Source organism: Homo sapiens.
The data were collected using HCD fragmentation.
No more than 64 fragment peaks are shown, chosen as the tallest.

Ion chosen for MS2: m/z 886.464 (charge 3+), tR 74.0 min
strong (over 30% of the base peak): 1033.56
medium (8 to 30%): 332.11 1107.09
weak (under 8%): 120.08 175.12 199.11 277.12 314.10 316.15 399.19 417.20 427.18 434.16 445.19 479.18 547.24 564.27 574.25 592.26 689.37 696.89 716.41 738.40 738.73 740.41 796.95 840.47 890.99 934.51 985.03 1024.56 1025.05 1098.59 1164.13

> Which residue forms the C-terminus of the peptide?
Arginine (R)

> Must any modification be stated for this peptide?
No, there is none to report.

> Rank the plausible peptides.
ESDLFPTSTSLSPFYLRPPSFLR
Match confidence: near certain
Other candidates: none in contention

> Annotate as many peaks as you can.
175.12  y1 +R
716.41  y6
696.89  y11++
740.41  y12++ +S
796.95  y13++ +L
840.47  y14++ +S
890.99  y15++ +T
934.51  y16++ +S
985.03  y17++ +T
1033.56  y18++ +P
1107.09  y19++ +F
332.11  b3 +ESD
445.19  b4 +L
592.26  b5 +F
1024.56  y18-H2O++
1025.05  y18-NH3++
1098.59  y19-NH3++
314.10  b3-H2O
427.18  b4-H2O
574.25  b5-H2O
417.20  a4
564.27  a5
199.11  internal PT
316.15  internal SDL
120.08  imm(F)

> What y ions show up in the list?
y1, y6, y11, y12, y13, y14, y15, y16, y17, y18 and y19.

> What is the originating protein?
Alpha-crystallin B chain (CRYAB, P02511), residues 34 to 56.